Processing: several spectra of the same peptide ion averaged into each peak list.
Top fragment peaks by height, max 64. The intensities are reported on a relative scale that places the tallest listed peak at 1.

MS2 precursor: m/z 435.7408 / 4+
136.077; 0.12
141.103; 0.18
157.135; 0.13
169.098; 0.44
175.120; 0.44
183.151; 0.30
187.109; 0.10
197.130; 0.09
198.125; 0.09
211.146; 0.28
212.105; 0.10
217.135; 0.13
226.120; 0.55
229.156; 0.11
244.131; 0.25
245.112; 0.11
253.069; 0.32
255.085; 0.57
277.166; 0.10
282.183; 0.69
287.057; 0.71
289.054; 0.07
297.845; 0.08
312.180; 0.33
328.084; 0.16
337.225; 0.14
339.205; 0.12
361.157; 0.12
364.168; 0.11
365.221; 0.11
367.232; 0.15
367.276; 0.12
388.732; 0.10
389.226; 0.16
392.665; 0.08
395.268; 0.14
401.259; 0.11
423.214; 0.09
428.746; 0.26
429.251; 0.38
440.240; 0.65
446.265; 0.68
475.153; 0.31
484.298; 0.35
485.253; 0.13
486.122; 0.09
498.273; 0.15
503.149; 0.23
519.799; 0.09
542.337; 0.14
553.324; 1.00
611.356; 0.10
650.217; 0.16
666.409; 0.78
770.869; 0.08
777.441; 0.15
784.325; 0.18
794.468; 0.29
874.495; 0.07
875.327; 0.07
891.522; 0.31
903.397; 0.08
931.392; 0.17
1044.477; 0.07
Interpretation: LPALFC(+57.02)FPQILQHR
Confidence in the match: confident, 99%
Modifications: carbamidomethylation on C6 | Molecular formula: C82H126N22O18S | Protein: Biosynthetic arginine decarboxylase (speA, P21170) | Species: Escherichia coli
Annotated peaks:
175.120	y1
312.180	y2
440.240	y3
553.324	y4
277.166	y4^2+
666.409	y5
794.468	y6
891.522	y7
446.265	y7^2+
297.845	y7^3+
519.799	y8^2+
211.146	b2
282.183	b3
395.268	b4
542.337	b5
423.214	y3-NH3
777.441	y6-NH3
389.226	y6-NH3^2+
874.495	y7-NH3
183.151	a2
367.276	a4
141.103	int(PA-CO)
169.098	int(PA)
198.125	int(PQ-CO)
226.120	int(PQ)
339.205	int(PQI)
429.251	int(PALF)

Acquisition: The sample was taken from Escherichia coli. The peptide ions were fragmented by HCD.